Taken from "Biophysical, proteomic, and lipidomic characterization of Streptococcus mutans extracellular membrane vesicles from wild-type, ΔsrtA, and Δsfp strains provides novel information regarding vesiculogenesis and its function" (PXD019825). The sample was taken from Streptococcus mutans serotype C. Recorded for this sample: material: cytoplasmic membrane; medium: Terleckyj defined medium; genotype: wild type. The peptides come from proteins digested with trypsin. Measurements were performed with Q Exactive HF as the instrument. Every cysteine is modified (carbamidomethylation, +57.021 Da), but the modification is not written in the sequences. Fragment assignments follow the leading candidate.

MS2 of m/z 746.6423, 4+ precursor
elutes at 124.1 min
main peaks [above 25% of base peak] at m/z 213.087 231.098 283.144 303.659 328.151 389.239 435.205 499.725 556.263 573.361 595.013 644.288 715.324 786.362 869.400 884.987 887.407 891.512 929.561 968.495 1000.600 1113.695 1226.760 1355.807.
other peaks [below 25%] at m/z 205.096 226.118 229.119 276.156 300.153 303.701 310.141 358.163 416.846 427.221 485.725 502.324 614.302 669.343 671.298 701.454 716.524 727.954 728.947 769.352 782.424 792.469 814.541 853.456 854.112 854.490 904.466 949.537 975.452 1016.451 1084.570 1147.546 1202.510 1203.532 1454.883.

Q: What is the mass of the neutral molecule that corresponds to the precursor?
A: 2982.540 Da. Working: subtract the proton mass 1.00728 from the m/z, then multiply by 4.

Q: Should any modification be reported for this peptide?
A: No reportable modification.

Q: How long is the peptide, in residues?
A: It contains 27 residues.

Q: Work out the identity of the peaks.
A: 276.156: y2+ +EK | 389.239: y3+ +L | 502.324: y4+ +L | 573.361: y5+ +A | 701.454: y6+ +K | 814.541: y7+ +I | 929.561: y8+ +D | 1000.600: y9+ +A | 1113.695: y10+ +L | 1226.760: y11+ +L | 1355.807: y12+ +E | 1454.883: y13+ +V | 727.954: y13++ | 792.469: y14++ +E | 891.512: y16++ +PT | 644.288: b5+ | 715.324: b6+ +A | 358.163: b6++ | 786.362: b7+ +A | 887.407: b8+ +T | 1016.451: b9+ +E | 1202.510: b11+ +AD | 869.400: b8-H2O+ | 435.205: b8-H2O++ | 499.725: b9-H2O++ | 213.087: internal DP | 229.119: internal EV | 231.098: internal TE | 300.153: internal LAD | 310.141: internal PTE-H2O | 328.151: internal PTE | 427.221: internal PTEV | 556.263: internal PTEVE | 669.343: internal PTEVEL

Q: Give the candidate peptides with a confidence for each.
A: KQEEEAATEADPTEVELLADIKALLEK, probability 0.99